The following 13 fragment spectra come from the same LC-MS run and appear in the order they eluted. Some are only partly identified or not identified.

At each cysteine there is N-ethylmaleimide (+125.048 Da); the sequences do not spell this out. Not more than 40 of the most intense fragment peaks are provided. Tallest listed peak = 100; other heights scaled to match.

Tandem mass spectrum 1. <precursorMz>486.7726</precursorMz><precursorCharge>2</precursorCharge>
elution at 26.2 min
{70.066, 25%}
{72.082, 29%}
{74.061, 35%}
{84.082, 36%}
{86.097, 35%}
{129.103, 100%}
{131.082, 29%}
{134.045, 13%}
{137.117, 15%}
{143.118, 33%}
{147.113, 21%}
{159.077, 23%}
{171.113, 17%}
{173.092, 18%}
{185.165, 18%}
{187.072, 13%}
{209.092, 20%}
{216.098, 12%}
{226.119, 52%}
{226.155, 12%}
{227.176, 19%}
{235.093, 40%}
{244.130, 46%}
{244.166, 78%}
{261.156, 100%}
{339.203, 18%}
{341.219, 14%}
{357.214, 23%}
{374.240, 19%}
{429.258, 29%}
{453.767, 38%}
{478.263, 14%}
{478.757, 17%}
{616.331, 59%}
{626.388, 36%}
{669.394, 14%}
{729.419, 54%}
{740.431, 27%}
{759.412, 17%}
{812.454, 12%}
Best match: DKLGESVPK (90%)
Modified residues: none
Fragment ions: 70.066 (imm. P), 72.082 (imm. V), 84.082 (imm. K-NH3), 86.097 (imm. L/I), 129.103 (y1-H2O), 147.113 (y1), 226.119 (b2-H2O), 226.155 (y2-H2O), 244.130 (b2), 244.166 (y2), 339.203 (b3-H2O), 357.214 (b3), 429.258 (y8++), 478.263 (precursor-NH3++), 616.331 (y6), 729.419 (y7)

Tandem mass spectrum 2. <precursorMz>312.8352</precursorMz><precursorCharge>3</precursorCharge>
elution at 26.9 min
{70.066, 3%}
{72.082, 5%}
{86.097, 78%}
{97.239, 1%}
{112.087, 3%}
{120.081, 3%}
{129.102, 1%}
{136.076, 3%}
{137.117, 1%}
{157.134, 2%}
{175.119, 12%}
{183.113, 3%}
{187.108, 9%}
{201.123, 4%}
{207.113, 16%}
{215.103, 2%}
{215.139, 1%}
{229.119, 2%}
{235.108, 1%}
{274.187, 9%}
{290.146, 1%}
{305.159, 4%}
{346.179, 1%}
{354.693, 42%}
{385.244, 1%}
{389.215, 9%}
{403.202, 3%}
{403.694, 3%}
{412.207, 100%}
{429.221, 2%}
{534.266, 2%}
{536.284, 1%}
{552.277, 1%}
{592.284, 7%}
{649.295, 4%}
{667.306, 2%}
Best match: LDVYRDR (90%)
Modified residues: none
Fragment ions: 72.082 (imm. V), 86.097 (imm. L/I), 112.087 (imm. R-NH3), 136.076 (imm. Y), 175.119 (y1), 187.108 (internal-DV-CO), 201.123 (a2), 215.103 (internal-DV), 229.119 (b2), 290.146 (y2), 305.159 (y4++), 346.179 (y5-NH3++), 354.693 (y5++), 403.202 (y6-H2O++), 403.694 (y6-NH3++), 412.207 (y6++), 429.221 (y3-NH3), 534.266 (internal-DVYR), 592.284 (y4-NH3)

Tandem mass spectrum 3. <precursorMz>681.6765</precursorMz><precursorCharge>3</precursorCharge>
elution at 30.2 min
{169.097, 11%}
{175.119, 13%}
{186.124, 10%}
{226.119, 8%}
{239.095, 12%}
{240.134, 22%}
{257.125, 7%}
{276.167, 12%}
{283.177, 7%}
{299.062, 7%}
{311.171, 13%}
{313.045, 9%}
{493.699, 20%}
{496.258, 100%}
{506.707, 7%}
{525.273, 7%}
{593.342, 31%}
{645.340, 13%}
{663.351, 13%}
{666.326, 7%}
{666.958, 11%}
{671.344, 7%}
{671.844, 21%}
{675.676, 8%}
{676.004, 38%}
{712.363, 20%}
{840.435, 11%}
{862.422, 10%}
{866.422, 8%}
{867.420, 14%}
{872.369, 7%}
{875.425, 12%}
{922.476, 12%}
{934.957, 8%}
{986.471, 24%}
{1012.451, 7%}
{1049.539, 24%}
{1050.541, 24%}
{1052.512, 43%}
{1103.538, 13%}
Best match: NVRENVGAPDGQQSRPYR (60%)
Fragment ions: 175.119 (y1), 186.124 (a2), 226.119 (internal-GAP), 496.258 (y8++), 666.326 (y12++), 675.676 (precursor-H2O+++), 676.004 (precursor-NH3+++), 840.435 (b8), 934.957 (b17++), 1052.512 (b10)

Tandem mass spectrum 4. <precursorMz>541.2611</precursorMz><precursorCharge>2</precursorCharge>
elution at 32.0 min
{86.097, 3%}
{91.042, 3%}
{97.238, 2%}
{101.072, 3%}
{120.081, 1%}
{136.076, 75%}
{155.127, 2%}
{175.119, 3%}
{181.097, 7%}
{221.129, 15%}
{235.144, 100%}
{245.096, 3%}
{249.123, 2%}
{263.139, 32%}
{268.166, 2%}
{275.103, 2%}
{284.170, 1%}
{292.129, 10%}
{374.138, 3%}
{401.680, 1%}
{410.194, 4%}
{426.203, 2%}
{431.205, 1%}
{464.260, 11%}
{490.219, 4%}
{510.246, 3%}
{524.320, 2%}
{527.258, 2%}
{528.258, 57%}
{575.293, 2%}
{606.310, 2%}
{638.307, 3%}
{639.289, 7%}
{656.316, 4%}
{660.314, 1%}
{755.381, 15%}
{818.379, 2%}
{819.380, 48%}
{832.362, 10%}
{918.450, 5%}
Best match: YVYQHSER (30%) or YVYHQSER (10%)
Fragment ions for the first candidate: 101.072 (imm. Q), 136.076 (imm. Y), 175.119 (y1), 235.144 (a2), 263.139 (b2), 292.129 (internal-YQ), 401.680 (y6-NH3++), 410.194 (y6++), 426.203 (b3), 510.246 (y4-H2O), 528.258 (y4), 638.307 (y5-H2O), 639.289 (y5-NH3), 656.316 (y5), 819.380 (y6), 918.450 (y7)

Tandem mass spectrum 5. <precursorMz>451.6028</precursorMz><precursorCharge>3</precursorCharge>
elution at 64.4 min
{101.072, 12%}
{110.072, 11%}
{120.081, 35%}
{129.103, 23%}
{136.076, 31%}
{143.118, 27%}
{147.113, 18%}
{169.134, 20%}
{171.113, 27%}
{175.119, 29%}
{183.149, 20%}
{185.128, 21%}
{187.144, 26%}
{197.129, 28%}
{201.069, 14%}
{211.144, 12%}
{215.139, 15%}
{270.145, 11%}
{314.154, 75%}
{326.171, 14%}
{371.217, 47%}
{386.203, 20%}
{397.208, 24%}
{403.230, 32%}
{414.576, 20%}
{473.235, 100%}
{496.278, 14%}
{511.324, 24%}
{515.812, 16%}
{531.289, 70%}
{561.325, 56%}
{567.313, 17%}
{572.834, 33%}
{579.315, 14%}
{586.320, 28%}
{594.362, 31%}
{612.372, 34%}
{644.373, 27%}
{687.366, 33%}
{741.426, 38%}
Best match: KLTPATPLQIDR (98%)
Modified residues: none
Fragment ions: 101.072 (imm. Q), 175.119 (y1), 270.145 (internal-TPA), 371.217 (y6++), 386.203 (y3-NH3), 403.230 (y3), 511.324 (b5), 531.289 (y4), 567.313 (internal-PLQID), 594.362 (b6-H2O), 612.372 (b6), 644.373 (y5), 741.426 (y6)

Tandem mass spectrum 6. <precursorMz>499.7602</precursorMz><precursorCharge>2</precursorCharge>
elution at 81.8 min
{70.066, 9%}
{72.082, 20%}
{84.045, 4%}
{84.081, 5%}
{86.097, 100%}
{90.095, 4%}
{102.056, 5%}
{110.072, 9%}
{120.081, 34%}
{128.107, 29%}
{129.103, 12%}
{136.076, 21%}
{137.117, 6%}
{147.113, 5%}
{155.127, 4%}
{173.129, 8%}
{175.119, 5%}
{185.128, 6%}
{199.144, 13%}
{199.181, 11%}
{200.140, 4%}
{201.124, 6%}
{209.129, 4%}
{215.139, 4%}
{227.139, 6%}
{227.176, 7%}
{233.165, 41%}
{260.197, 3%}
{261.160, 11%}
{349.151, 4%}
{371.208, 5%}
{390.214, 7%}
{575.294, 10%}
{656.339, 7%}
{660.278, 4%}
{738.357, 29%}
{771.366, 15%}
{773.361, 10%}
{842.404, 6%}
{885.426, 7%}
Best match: LFYGQWGK (85%)
Modified residues: none
Fragment ions: 84.045 (imm. Q-NH3), 84.081 (imm. K-NH3), 86.097 (imm. L/I), 120.081 (imm. F), 129.103 (y1-H2O), 136.076 (imm. Y), 147.113 (y1), 233.165 (a2), 261.160 (b2), 349.151 (internal-YGQ), 390.214 (y3), 575.294 (y5), 738.357 (y6), 885.426 (y7)

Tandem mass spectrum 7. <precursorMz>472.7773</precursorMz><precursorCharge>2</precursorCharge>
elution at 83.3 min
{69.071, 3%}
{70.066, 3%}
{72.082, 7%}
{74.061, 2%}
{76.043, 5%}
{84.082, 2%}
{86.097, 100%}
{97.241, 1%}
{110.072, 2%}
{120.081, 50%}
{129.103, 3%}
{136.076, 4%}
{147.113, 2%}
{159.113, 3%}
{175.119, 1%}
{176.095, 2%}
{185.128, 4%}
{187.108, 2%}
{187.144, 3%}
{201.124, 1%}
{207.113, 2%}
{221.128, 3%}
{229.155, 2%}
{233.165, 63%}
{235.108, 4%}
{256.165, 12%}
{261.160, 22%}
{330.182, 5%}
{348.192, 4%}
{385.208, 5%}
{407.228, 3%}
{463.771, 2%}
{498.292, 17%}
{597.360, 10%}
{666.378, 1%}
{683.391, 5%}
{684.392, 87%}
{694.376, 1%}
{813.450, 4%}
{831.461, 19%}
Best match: LAVVDVNSK (35%)
Fragment ions: 72.082 (imm. V), 84.082 (imm. K-NH3), 86.097 (imm. L/I), 129.103 (y1-H2O), 147.113 (y1), 185.128 (b2), 330.182 (y3-H2O), 348.192 (y3), 385.208 (internal-AVVD), 407.228 (y8-H2O++), 463.771 (precursor-H2O++), 498.292 (b5), 597.360 (b6), 694.376 (b7-NH3), 813.450 (y8-H2O), 831.461 (y8)

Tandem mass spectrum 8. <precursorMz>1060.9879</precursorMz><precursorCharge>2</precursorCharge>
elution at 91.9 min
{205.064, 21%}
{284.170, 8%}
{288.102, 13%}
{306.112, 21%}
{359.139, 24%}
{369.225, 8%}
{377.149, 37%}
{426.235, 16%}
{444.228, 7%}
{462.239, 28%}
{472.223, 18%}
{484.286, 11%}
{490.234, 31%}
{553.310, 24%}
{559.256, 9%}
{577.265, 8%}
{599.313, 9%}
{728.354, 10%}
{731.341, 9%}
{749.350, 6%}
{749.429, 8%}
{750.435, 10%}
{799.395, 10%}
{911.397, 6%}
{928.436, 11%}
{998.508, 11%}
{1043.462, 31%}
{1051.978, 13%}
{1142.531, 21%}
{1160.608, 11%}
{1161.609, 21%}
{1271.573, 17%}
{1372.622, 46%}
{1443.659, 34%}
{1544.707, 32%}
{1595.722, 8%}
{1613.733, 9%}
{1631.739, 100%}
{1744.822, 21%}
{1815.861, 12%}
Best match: unidentified

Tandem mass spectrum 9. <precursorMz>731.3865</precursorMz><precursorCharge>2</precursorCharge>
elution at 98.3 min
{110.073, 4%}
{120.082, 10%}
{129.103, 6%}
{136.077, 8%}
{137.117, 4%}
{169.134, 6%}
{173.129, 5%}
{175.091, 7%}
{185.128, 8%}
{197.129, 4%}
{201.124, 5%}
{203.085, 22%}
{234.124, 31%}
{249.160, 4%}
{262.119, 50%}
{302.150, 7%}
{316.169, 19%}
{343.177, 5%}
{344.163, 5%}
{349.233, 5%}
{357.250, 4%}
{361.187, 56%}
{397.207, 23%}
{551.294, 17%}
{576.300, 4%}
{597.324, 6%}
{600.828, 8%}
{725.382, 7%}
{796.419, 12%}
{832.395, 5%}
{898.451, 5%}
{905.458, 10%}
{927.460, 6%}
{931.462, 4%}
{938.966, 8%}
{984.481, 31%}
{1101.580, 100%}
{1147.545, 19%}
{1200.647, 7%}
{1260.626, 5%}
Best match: unidentified

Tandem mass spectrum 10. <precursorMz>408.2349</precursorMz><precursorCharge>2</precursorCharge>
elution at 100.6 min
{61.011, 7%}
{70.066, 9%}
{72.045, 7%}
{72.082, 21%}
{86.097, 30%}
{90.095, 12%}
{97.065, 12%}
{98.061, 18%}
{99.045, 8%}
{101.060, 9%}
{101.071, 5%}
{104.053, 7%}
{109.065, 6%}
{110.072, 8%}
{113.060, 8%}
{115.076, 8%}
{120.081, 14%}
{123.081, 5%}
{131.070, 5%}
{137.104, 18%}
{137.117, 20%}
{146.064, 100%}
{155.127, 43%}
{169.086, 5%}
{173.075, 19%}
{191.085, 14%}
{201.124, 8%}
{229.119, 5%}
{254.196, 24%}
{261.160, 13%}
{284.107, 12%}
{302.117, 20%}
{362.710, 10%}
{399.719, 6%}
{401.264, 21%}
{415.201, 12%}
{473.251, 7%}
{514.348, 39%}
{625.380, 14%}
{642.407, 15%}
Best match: unidentified

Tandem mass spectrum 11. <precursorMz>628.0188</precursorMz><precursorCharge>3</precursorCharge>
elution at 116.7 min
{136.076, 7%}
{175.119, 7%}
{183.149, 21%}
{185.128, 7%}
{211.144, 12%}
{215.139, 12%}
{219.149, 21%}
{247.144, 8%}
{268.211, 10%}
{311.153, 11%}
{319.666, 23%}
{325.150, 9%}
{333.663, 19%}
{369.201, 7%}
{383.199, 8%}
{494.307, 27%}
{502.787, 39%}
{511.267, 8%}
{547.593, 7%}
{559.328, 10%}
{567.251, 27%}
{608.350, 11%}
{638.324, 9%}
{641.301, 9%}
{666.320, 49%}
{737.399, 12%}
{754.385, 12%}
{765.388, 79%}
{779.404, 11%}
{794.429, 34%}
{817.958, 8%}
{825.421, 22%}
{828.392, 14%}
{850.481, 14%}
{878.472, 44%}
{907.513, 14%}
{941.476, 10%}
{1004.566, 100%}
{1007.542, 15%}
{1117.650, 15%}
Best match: no peptide assigned

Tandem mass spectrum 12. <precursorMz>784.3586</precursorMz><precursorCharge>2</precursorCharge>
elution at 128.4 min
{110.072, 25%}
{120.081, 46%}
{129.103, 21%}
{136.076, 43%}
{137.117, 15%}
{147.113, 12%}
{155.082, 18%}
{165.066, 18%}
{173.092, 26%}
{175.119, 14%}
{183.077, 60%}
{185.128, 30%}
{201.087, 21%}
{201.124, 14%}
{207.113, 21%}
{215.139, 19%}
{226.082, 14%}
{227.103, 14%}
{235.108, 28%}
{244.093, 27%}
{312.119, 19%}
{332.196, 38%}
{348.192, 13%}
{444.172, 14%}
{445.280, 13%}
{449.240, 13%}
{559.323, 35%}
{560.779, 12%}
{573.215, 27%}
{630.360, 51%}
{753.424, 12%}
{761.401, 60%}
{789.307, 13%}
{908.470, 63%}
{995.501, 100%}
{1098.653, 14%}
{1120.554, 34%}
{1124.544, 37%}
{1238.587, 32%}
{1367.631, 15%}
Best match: unidentified

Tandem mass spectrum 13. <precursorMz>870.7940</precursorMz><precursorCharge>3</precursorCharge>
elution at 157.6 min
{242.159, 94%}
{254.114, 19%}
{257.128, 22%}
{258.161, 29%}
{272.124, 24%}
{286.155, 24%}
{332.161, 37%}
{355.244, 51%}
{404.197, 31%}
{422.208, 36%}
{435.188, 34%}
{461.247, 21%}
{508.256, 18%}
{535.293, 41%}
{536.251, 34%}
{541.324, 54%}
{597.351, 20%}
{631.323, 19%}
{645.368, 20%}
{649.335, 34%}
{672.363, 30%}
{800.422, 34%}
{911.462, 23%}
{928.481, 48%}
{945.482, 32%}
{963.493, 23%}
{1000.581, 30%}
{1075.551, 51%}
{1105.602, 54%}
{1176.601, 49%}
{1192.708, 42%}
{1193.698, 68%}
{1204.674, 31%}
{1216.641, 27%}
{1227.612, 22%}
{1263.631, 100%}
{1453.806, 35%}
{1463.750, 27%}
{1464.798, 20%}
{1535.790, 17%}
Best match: unassigned

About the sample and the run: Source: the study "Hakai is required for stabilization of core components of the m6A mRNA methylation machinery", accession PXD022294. Sample organism: Drosophila melanogaster. Sample conditions: strain: S2R+; material: cells; silac mix: Hakai knockdown (heavy) vs lacZ control knockdown (light), forward. Proteolysis: trypsin. The measurements used Q Exactive Plus as the mass spectrometer and HCD for fragmentation.